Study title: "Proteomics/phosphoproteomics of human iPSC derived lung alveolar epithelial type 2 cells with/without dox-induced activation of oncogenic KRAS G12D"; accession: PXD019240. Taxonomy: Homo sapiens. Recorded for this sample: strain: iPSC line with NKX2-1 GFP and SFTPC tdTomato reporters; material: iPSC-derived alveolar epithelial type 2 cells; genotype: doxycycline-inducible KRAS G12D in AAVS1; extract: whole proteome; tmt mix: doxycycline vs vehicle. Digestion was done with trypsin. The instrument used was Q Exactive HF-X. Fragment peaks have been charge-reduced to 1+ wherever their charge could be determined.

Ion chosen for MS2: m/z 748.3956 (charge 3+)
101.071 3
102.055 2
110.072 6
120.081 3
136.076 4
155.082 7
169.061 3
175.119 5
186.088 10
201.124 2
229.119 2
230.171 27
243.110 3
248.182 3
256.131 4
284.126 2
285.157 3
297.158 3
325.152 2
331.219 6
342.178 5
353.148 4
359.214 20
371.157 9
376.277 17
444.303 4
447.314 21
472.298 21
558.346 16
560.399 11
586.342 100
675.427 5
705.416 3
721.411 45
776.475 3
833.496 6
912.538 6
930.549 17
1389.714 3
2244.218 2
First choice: GQVGGQVSVEVDSAPGTDLAK[TMT6plex]
Certainty: very strong, 99%
Formula: C92[13C]4H160N25[15N]O35; Mass error: +0.3 ppm; Cleavages seen: 10 of 20; Protein: Keratin, type I cytoskeletal 19 (KRT19, P08727); Position in protein: 227-247; Protein's organism: Homo sapiens; Precursor neutral mass: 2242.165 Da; Order taken from the database: G1-Q2, G5-A14
Matched peaks: 230.171 -> intact tag; 447.314 -> y2; 930.549 -> y7; 376.277 -> y1; 560.399 -> y3; 186.088 -> b2; 371.157 -> int. DSAP; 912.538 -> y7-H2O; 833.496 -> y6; 675.427 -> y4; 342.178 -> b4; 256.131 -> int. SAP; 243.110 -> int. GGQ; 776.475 -> y5; 169.061 -> b2-NH3; 101.071 -> imm. Q; 285.157 -> b3; 325.152 -> b4-NH3; 102.055 -> imm. E